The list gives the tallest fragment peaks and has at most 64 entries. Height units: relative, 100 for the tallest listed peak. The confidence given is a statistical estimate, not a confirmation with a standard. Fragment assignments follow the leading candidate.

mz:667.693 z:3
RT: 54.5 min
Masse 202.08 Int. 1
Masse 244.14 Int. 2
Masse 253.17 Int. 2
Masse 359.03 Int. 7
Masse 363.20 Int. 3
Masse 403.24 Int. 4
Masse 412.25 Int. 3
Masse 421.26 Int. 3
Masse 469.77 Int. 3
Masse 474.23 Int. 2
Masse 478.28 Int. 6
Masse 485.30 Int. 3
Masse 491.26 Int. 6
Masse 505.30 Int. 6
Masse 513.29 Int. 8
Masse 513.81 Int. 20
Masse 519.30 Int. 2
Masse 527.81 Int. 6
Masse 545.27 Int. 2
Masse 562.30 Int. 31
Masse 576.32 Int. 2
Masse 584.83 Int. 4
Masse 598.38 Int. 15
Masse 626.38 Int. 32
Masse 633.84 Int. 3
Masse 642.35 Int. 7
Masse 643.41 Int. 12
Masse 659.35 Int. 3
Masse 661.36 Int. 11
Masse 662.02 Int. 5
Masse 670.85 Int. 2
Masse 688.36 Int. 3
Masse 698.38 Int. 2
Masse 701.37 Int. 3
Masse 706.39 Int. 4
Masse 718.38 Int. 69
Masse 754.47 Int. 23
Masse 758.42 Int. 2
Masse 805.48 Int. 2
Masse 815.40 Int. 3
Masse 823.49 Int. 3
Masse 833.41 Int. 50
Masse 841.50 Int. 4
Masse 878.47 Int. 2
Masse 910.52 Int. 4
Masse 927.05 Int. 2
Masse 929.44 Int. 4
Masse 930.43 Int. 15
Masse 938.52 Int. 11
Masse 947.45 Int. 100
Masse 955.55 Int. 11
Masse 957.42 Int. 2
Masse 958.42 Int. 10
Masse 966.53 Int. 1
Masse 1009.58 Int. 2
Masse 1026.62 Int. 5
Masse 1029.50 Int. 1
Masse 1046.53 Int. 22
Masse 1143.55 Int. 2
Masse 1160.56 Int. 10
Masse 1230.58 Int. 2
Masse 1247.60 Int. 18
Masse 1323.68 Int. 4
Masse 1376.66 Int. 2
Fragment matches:
y3 +STR: 363.20
y4 +Q: 491.26
y5 +A: 562.30
y6 +V: 661.36
y7 +G: 718.38
y8 +D: 833.41
y9 +N: 947.45
y9++: 474.23
y10 +V: 1046.53
y11 +N: 1160.56
y12 +S: 1247.60
b4: 513.29
b5 +L: 626.38
b6 +K: 754.47
b7 +S: 841.50
b7++: 421.26
b8 +N: 955.55
b8++: 478.28
b9++ +V: 527.81
b10++ +N: 584.83
b11++ +D: 642.35
b12++ +G: 670.85
y5-NH3: 545.27
y7-NH3: 701.37
y8-H2O: 815.40
y9-H2O: 929.44
y9-NH3: 930.43
y10-NH3: 1029.50
y11-NH3: 1143.55
y12-NH3: 1230.58
b2-NH3: 253.17
b7-H2O: 823.49
b7-H2O++: 412.25
b8-NH3: 938.52
b8-NH3++: 469.77
b9-NH3++: 519.30
b10-NH3++: 576.32
b11-NH3++: 633.84
b12-NH3: 1323.68
a4: 485.30
a5: 598.38
precursor-NH3+++: 662.02
internal SN: 202.08
Match: LRGWLKSNVNDGVAQSTR
Est. probability: 99%
Monoisotopic mass: 2000.0552 Da; Cleavages seen: 12 of 17; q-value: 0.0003; Protein match: Triosephosphate isomerase (Tpi1, P17751); Residues: 189-206; Protein's organism: Mus musculus

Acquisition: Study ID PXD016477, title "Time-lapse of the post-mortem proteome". The sample was taken from Mus musculus. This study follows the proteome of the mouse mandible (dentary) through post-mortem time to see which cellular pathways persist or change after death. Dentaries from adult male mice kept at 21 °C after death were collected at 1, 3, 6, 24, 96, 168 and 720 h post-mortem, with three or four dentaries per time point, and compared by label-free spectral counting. Recorded for this sample: strain: CBB6F1; material: mandible (dentary); genotype: wild type; treatment: post-mortem at 21 °C; time: 24 h post-mortem. Digested with trypsin. The instrument used was Q Exactive.